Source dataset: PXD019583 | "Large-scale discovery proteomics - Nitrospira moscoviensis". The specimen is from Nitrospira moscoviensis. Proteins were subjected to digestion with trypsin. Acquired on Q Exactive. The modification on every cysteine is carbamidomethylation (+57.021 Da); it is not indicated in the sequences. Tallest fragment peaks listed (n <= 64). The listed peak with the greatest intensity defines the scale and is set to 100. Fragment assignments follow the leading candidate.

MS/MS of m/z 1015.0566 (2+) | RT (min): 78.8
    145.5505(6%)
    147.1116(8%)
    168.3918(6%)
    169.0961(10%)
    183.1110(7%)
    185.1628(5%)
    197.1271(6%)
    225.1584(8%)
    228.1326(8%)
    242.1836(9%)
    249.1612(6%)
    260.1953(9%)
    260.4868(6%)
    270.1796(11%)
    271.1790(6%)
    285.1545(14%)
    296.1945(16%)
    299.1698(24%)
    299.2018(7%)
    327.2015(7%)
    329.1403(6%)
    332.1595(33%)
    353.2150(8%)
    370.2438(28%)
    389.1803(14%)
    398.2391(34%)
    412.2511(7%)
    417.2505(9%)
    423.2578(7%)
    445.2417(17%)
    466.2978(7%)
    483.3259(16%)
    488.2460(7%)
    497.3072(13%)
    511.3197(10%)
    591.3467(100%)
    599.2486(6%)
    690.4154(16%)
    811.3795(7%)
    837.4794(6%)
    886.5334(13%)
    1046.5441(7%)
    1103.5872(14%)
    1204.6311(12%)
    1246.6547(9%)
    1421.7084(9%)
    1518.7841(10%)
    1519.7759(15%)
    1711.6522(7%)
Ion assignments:
  147.1116 y_1 +K
  260.1953 y_2 +I
  423.2578 y_3 +Y
  591.3467 y_5 +PA
  690.4154 y_6 +V
  886.5334 y_8 +PV
  1103.5872 y_10 +GC
  1204.6311 y_11 +T
  1518.7841 y_14 +VSQ
  299.1698 b_4
  398.2391 b_5 +V
  511.3197 b_6 +I
  242.1836 y_2-H2O
  370.2438 a_5
  483.3259 a_6
  169.0961 internal PA
  197.1271 internal PV
  228.1326 internal GIG
  270.1796 internal IGV
  296.1945 internal PVV
  327.2015 internal GIGV
  332.1595 internal PAY
  445.2417 internal PAYI
  1519.7759 y_14 iso1
Candidate sequences:
  AGIGVIVSQTGCPVVPAYIK: high, 99%
Chemical formula: C92H153N23O26S | Calculated mass: 2028.1078 Da | Precursor mass error: -4.5 ppm | Share of listed intensity explained: 69% | Backbone bonds with an ion: 11 of 19 | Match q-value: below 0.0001 | From protein: Putative Acyltransferase (NITMOv2_0358, A0A0K2G7E9) | Species: Nitrospira moscoviensis | Measured neutral mass: 2028.099 Da